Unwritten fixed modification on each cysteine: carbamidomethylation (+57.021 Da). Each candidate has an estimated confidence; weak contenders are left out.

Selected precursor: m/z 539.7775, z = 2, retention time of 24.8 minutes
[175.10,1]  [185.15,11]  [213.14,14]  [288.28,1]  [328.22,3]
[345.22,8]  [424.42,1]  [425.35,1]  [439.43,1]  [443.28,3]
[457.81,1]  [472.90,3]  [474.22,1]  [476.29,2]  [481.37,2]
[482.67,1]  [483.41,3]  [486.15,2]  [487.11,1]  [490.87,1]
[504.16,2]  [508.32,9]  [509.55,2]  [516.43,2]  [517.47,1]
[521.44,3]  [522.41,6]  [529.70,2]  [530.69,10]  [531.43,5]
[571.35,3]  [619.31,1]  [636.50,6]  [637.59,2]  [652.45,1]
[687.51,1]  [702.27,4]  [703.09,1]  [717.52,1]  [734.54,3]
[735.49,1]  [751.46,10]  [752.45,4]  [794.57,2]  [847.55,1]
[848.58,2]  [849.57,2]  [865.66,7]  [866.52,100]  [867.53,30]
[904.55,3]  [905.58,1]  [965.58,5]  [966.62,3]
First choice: IVDDQYGIR
Reliability: 0.99
Next best: none found
Precursor mass error: -4.7 ppm | Measured neutral mass: 1077.540 Da | Specificity: one end was not made by the enzyme | Stretches of unproven order: G7-I8
Fragment ions: 185.15 a2 | 213.14 b2 | 328.22 b3 | 345.22 y3 | 443.28 b4 | 483.41 y8²⁺ | 508.32 y4 | 530.69 parent-H2O²⁺ | 571.35 b5 | 636.50 y5 | 637.59 y5+i | 751.46 y6 | 752.45 y6+i | 866.52 y7 | 867.53 y7+i | 904.55 b8 | 905.58 b8+i | 965.58 y8 | 966.62 y8+i

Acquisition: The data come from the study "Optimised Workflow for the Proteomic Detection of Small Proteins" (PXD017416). The sample was sourced from Bacillus subtilis subsp. subtilis str. 168. The sample: strain: 168 trp+; material: cells (intracellular proteins); extract: Arg-C digest; method: LTQ Orbitrap Elite, CID. Fragmented by CID. Fragment m/z values are accurate only to about 0.5.